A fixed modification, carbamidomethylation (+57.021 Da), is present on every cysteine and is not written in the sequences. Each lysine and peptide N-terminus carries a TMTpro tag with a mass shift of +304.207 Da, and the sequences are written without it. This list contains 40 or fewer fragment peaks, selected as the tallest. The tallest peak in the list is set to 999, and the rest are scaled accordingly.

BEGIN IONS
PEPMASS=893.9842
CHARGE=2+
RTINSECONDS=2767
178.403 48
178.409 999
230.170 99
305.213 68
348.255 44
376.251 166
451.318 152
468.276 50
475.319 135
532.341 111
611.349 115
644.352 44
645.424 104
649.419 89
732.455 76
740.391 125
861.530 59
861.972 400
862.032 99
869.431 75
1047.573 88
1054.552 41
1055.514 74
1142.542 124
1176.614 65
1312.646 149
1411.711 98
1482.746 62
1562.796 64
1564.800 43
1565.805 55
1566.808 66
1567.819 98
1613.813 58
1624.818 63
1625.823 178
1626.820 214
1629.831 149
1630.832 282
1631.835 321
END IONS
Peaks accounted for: y1 451.318; y2 611.349; y3 740.391; y4 869.431; y5 1055.514; y6 1142.542; y8 1312.646; y9 1411.711; b1 376.251; b2 475.319; b3 532.341; b4 645.424; b5 732.455; b7 1047.573; b8 1176.614; a1 348.255; cleaved tag 305.213
Putative peptide: AVGLSWEECK 0.99
Calculated monoisotopic mass: 1785.9581 Da; Intensity explained: 33%; Bond coverage: 9 of 9; Source protein: Fatty acid synthase (FASN, P49327); Precursor neutral mass: 1785.954 Da

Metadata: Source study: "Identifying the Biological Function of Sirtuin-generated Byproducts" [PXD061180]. Sample species: Homo sapiens. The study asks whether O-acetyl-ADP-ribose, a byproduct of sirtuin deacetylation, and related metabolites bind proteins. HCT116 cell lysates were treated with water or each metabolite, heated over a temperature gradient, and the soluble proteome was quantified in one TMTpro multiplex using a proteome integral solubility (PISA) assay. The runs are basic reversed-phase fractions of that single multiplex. Conditions of this sample: strain: HCT116; material: cell lysate; extract: soluble fraction after 48-58 °C heat gradient; multiplexed treatments: water control, O-acetyl-ADP-ribose, ADP-ribose, nicotinamide, NAD, AMP (1 mM each). The proteins had been digested by trypsin. Acquired on Orbitrap Fusion Lumos with HCD.